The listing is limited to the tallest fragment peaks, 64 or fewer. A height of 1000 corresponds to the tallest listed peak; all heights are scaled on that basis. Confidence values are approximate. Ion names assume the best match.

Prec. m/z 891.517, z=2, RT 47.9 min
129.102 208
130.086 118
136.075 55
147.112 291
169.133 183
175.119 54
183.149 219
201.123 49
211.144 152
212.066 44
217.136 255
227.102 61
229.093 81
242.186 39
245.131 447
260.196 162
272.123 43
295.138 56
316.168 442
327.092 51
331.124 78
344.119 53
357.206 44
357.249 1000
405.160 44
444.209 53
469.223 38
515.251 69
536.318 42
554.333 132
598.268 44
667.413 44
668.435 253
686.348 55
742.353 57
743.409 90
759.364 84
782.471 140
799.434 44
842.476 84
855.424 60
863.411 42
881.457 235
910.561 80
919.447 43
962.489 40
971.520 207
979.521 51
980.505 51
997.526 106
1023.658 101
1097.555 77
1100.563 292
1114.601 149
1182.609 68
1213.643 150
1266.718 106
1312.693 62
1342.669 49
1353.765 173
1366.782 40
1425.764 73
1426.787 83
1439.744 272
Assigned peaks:
129.102	y1-H2O
130.086	y1-NH3
147.112	y1
183.149	internal IP-CO
201.123	internal LS
211.144	internal IP
217.136	a2
242.186	y2-H2O
245.131	b2
260.196	y2
316.168	b3
331.124	internal SNE
357.249	y3
444.209	internal LSNE
668.435	y6
742.353	b7-NH3
759.364	b7
782.471	y7
855.424	b8-NH3
910.561	y8
1023.658	y9
1097.555	b10-NH3
1114.601	b10
1266.718	y11
1312.693	b12
1353.765	y12
1425.764	b13
Suggested sequence: LMALSNEIKNPTIPLK 0.99
Modified residues: none; Chemical formula: C80H140N20O23S; Intensity explained: 61%; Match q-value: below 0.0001; Observed mass: 1781.019 Da; Order not shown by the fragments: L1-M2, N6-E7, P11-T12
Further peaks fit a co-eluting peptide: NNDPELEEVNLNNIR (2+, m/z 891.94): y1 175.119, b2 229.093, b3 344.119, y6 743.409, y8 971.520, y9 1100.563, y10 1213.643, y12 1439.744

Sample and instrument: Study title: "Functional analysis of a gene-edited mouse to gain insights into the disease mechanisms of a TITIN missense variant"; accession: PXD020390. Sample origin: Mus musculus. Heart proteins fractionated into myofilament and cytoplasmic fractions; digestion on S-Trap 96-well plates following the manufacturer's protocol; LC-MS/MS on a Q Exactive. Sample details: material: heart. The protease here was trypsin. Instrument of acquisition: Q Exactive.